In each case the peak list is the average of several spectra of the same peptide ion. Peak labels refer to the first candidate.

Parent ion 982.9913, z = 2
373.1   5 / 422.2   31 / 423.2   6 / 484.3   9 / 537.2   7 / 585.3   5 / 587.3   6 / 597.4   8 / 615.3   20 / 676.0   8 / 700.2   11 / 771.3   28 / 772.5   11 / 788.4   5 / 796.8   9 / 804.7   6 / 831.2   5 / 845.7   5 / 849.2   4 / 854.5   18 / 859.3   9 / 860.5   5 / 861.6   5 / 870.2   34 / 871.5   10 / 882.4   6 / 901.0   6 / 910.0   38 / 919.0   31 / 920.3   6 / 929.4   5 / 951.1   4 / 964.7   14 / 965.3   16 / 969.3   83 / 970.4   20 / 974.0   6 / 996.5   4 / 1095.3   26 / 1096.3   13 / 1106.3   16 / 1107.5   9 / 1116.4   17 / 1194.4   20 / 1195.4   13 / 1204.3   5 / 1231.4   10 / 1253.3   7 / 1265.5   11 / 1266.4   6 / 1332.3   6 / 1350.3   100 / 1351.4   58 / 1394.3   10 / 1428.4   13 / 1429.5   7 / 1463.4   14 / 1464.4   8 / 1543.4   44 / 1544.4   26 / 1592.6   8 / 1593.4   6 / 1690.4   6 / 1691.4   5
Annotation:
- y4, 422.2
- y5, 537.2
- y6, 700.2
- y7, 771.3
- y8, 870.2
- y9, 969.3
- y10, 1106.3
- y11, 1253.3
- y12, 1350.3
- y13, 1463.4
- y14, 1592.6
- y14²⁺, 796.8
- y15²⁺, 854.5
- y16²⁺, 919.0
- b3, 373.1
- b5, 615.3
- b7, 859.3
- b8, 996.5
- b9, 1095.3
- b10, 1194.4
- b11, 1265.5
- b12, 1428.4
- b13, 1543.4
- a7, 831.2
- b16²⁺ or y16-H2O²⁺, 910.0
- parent-H2O²⁺, 974.0
- y4 iso1, 423.2
- y9 iso1, 970.4
- b9 iso1, 1096.3
- y10 iso1, 1107.5
- b10 iso1, 1195.4
- b11 iso1, 1266.4
- y12 iso1, 1351.4
- b12 iso1, 1429.5
- y13 iso1, 1464.4
- b13 iso1, 1544.4
- y14 iso1, 1593.4
Best candidate: KEDELPFHVVAYDFGAK (99%)
Elemental formula: C92H133N21O27
Calculated monoisotopic mass: 1963.9680 Da
Bonds covered: 13 of 16
Taxon: Escherichia coli

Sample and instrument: The sample derives from Escherichia coli. Tandem mass spectra were obtained by CID. MS2 resolution: low (0.5 m/z tolerance).